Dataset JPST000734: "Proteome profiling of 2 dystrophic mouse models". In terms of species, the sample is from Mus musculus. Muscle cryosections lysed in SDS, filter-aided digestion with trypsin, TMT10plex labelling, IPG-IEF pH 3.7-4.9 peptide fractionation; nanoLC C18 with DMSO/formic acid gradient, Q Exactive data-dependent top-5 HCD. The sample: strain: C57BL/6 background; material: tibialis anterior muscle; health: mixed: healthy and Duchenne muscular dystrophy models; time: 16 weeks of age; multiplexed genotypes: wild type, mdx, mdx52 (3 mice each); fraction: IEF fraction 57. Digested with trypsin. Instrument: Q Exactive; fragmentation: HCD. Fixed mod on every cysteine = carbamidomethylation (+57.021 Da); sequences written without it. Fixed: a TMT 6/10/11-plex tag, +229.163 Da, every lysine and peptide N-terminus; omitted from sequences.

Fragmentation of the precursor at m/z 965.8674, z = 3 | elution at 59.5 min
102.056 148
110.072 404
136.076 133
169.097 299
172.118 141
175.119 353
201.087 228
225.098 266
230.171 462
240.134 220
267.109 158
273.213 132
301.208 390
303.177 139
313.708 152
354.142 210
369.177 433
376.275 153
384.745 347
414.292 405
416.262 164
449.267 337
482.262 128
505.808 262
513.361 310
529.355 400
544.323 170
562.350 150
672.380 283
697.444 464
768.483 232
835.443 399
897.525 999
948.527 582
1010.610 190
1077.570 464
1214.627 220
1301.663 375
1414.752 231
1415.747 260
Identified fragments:
175.119,y1 +R
303.177,y2 +Q
416.262,y3 +L
544.323,y4 +Q
672.380,y5 +Q
835.443,y6 +Y
948.527,y7 +L
1077.570,y8 +E
1214.627,y9 +H
1301.663,y10 +S
1414.752,y11 +I
301.208,b1 +A
414.292,b2 +L
513.361,b3 +V
697.444,b5 +P[Oxidation]A
768.483,b6 +A
897.525,b7 +E
1010.610,b8 +L
273.213,a1
201.087,int. AE
225.098,int. SH
267.109,int. HE
354.142,int. SHE
102.056,E immonium
110.072,H immonium
136.076,Y immonium
230.171,cleaved tag
1415.747,y11 M+1
Best candidate: ALVP[Oxidation]AAELLDSGVISHELYQQLQR - 0.65
Measured neutral mass: 2894.580 Da